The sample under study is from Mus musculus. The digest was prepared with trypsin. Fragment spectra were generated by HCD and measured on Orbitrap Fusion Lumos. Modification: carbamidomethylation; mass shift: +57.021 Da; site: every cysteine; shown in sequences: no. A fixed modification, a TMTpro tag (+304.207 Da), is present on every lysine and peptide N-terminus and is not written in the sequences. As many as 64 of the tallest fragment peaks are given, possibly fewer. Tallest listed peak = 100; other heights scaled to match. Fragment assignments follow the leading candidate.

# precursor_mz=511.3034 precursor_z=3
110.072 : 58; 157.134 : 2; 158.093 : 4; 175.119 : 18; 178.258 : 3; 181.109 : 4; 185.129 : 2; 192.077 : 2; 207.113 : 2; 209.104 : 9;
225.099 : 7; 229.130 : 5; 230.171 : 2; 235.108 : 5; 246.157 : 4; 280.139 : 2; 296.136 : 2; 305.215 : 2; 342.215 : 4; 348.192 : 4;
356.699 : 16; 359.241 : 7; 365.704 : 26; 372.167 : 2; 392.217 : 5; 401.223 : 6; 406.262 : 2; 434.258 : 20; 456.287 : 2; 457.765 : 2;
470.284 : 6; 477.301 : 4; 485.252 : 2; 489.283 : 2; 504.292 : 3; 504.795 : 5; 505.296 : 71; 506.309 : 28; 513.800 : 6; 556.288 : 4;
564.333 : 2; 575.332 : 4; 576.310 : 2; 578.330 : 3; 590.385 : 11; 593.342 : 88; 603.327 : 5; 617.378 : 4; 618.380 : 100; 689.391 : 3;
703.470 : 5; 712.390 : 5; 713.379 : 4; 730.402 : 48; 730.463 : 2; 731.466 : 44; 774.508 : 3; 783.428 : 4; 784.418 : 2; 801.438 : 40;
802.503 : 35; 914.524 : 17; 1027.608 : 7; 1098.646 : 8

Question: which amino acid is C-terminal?
R, arginine.

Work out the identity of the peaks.
  110.072 H immonium
  157.134 internal-AL-CO
  158.093 y1-NH3
  175.119 y1
  181.109 internal-AH-CO
  185.129 internal-AL
  207.113 internal-SF-CO
  209.104 internal-AH
  225.099 internal-HS
  229.130 y2-NH3
  235.108 internal-SF
  246.157 y2
  296.136 internal-AHS
  305.215 whole tag
  342.215 y3-NH3
  348.192 internal-SFL
  356.699 y6-H2O 2+
  359.241 y3
  365.704 y6 2+
  372.167 internal-HSF
  392.217 y7-H2O 2+
  401.223 y7 2+
  406.262 a1
  434.258 b1
  457.765 y8 2+
  470.284 b6 2+
  477.301 a2
  485.252 internal-HSFL
  489.283 y4-NH3
  504.795 b7-H2O 2+
  505.296 b2
  506.309 y4
  513.800 b7 2+
  575.332 y5-H2O
  576.310 y5-NH3
  578.330 b8-H2O 2+
  590.385 a3
  593.342 y5
  618.380 b3
  703.470 a4
  712.390 y6-H2O
  713.379 y6-NH3
  730.402 y6
  731.466 b4
  774.508 a5
  783.428 y7-H2O
  784.418 y7-NH3
  801.438 y7
  802.503 b5
  914.524 y8
  1027.608 y9
  1098.646 y10

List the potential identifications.
EALLAHSFLAR
Confidence: high, 99%

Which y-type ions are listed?
y1, y2, y3, y4, y5, y6, y7, y8, y9 and y10.

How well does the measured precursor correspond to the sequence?
A theoretical m/z of 511.3020 puts the error at +2.7 ppm.